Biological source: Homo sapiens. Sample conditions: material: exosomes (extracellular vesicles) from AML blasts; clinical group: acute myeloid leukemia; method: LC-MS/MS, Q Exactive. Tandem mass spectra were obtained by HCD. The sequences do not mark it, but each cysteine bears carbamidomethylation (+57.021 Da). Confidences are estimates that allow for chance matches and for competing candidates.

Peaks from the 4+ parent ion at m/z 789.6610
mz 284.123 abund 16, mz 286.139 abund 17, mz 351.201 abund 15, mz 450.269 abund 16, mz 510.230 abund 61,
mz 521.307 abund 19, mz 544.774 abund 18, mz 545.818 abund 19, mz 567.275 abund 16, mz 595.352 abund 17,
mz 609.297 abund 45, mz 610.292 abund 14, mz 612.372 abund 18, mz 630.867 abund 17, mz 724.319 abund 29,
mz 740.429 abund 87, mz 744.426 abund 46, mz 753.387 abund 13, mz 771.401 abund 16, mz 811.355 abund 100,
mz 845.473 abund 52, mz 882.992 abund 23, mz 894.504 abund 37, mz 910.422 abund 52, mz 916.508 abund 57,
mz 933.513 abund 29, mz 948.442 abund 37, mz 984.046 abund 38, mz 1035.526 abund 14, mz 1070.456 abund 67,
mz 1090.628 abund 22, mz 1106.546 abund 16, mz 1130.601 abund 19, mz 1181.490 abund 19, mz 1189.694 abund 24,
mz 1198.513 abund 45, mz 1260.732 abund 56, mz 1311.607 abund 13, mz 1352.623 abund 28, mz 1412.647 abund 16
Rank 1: KPSLSVQPGPVVAPGESLTLQCVSDVGYDR, 99%
Modifications: only the fixed ones; Formula: C137H223N37O46S; Theoretical neutral mass: 3154.5969 Da; Bond coverage: 15 of 29; Observed mass: 3154.615 Da; Order not shown by the fragments: K1-V6, P8-G9, P10-V11, P14-L18, G27-R30
Fragment matches: 510.230: y4, 609.297: y5, 724.319: y6, 811.355: y7, 910.422: y8, 1070.456: y9, 1198.513: y10, 1311.607: y11, 1412.647: y12, 948.442: y17^2, 612.372: b6, 740.429: b7, 894.504: b9, 1090.628: b11, 545.818: b11^2, 1189.694: b12, 595.352: b12^2, 1260.732: b13, 630.867: b13^2, 1181.490: y10-NH3, 284.123: int. PGE, 351.201: int. PGPV, 450.269: int. PGPVV, 521.307: int. PGPVVA